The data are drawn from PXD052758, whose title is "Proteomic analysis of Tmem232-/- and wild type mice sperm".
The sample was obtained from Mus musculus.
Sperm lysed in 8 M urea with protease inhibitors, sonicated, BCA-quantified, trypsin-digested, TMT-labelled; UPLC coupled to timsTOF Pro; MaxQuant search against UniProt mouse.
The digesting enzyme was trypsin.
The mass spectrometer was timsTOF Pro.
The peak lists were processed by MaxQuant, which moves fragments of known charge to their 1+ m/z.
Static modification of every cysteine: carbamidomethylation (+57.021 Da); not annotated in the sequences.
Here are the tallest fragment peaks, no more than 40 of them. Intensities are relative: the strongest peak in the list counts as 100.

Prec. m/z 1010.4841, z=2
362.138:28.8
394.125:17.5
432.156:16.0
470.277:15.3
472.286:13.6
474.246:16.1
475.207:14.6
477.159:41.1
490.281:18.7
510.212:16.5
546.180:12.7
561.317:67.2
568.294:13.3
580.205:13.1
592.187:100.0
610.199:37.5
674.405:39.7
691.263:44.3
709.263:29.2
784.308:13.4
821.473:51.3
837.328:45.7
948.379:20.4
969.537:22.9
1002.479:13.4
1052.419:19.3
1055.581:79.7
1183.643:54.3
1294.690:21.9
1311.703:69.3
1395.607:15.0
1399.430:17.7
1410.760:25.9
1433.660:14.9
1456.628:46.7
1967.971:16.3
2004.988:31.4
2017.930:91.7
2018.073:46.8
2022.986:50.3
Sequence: ESYDDVQQSFFLAETLK
ID confidence: firm, 99%
Mods: none
Elemental formula: C91H134N20O32
Monoisotopic mass: 2018.9473 Da
Precursor mass error: +3.1 ppm
Precursor neutral mass: 2018.954 Da
Identified fragments: 592.187 is b5-H2O; 1055.581 is y9; 1311.703 is y11; 561.317 is y5; 1183.643 is y10; 821.473 is y7; 837.328 is b7; 691.263 is b6-H2O; 477.159 is b4-H2O; 674.405 is y6; 610.199 is b5; 709.263 is b6; 362.138 is b3-H2O; 1410.760 is y12; 1294.690 is y11-NH3; 1052.419 is b9; 490.281 is y4; 394.125 is int(YDD); 472.286 is y4-H2O